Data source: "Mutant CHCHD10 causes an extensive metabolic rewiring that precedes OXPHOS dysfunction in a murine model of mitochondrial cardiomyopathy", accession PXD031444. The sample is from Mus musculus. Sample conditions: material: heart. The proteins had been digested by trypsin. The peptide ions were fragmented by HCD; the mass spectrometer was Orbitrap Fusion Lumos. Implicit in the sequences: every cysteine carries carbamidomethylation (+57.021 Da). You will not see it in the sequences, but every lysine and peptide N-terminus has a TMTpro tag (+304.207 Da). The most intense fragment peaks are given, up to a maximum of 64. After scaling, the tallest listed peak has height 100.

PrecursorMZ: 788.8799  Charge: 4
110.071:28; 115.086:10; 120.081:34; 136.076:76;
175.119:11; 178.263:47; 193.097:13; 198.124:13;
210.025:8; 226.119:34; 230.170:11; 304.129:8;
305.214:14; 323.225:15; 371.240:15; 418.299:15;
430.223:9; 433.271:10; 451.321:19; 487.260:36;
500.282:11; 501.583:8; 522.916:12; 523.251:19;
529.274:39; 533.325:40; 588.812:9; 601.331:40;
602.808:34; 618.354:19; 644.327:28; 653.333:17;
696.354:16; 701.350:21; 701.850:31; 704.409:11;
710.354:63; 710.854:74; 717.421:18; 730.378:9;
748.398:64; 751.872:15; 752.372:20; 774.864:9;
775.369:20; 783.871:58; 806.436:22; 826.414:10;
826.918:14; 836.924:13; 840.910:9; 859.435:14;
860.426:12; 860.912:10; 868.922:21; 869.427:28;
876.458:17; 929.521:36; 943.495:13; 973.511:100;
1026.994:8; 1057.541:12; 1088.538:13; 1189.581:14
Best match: LDWSHNFTNM[+15.9949]LGYTDPQFTELM[+15.9949]R
Match probability: 99%
Other candidates: none
Mods: oxidation on M10 and oxidation on M22
Monoisotopic mass: 3151.4704 Da
Explained intensity: 67%
Bond coverage: 11 of 22
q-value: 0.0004
Order not shown by the fragments: W3-S4, L11-G12, Y13-M22
Fragment assignments: 110.071: imm(H) | 120.081: imm(F) | 136.076: imm(Y) | 175.119: y(1) | 198.124: internal PQ-CO | 226.119: internal PQ | 305.214: intact tag | 371.240: y(3)-CH4SO | 418.299: b(1) | 500.282: y(4)-CH4SO | 529.274: b(6)++ | 533.325: b(2) | 601.331: y(5)-CH4SO | 602.808: b(7)++ | 644.327: b(8)-H2O++ | 653.333: b(8)++ | 701.350: b(9)-H2O++ | 701.850: b(9)-H2O++ M+1 | 710.354: b(9)++ | 710.854: b(9)++ M+1 | 748.398: y(6)-CH4SO | 774.864: b(10)-H2O++ | 783.871: b(10)++ | 806.436: b(4) | 868.922: b(12)++ | 869.427: b(12)++ M+1 | 876.458: y(7)-CH4SO | 943.495: b(5) | 973.511: y(8)-CH4SO | 1057.541: b(6) | 1088.538: y(9)-CH4SO | 1189.581: y(10)-CH4SO